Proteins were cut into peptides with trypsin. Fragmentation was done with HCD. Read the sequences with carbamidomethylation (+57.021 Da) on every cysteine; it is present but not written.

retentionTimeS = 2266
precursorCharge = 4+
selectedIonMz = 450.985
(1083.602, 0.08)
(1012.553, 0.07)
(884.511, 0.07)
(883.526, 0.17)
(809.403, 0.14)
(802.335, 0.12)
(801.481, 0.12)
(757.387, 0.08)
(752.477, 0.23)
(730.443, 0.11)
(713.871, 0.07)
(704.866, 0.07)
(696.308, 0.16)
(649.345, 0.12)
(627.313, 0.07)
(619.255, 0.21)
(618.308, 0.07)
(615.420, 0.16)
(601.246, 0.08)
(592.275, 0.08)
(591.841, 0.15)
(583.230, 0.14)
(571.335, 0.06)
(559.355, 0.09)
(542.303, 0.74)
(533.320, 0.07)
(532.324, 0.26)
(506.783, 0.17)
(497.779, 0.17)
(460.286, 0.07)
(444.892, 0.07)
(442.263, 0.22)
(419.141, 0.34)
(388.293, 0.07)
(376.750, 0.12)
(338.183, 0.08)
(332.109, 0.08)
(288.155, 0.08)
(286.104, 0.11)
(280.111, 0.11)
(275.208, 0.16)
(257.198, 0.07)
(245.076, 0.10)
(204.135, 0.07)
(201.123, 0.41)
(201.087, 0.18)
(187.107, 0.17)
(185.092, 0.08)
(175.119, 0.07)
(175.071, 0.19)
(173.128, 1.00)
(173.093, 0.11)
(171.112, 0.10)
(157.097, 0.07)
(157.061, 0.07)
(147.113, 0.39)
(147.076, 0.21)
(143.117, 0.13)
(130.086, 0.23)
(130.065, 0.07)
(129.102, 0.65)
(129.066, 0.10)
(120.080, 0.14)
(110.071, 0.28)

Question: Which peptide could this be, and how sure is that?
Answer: TVSSEDVAEMHNILKK
Assignment confidence: 0.99

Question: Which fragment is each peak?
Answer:
110.07,Imm-H
129.10,y1-H2O
130.09,y1-NH3
143.12,internal VA-CO
147.08,internal SS-CO
147.11,y1
157.06,internal SS-H2O
171.11,internal VA
173.09,internal AE-CO
173.13,a2
175.07,internal SS
187.11,internal VS
201.09,internal AE
201.12,b2
245.08,internal ED
257.20,y2-H2O
275.21,y2
288.16,b3
332.11,internal SED
388.29,y3
419.14,internal SSED
442.26,y7^2+
497.78,y8-H2O^2+
506.78,y8^2+
542.30,y9^2+
591.84,y10^2+
601.25,b6-H2O
615.42,y5
619.26,b6
649.35,y11^2+
704.87,y12-H2O^2+
713.87,y12^2+
752.48,y6
757.39,y13^2+
883.53,y7
1012.55,y8
1083.60,y9

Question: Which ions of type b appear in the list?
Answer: b2, b3 and b6.

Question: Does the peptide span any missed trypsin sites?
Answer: 1 altogether: after K15.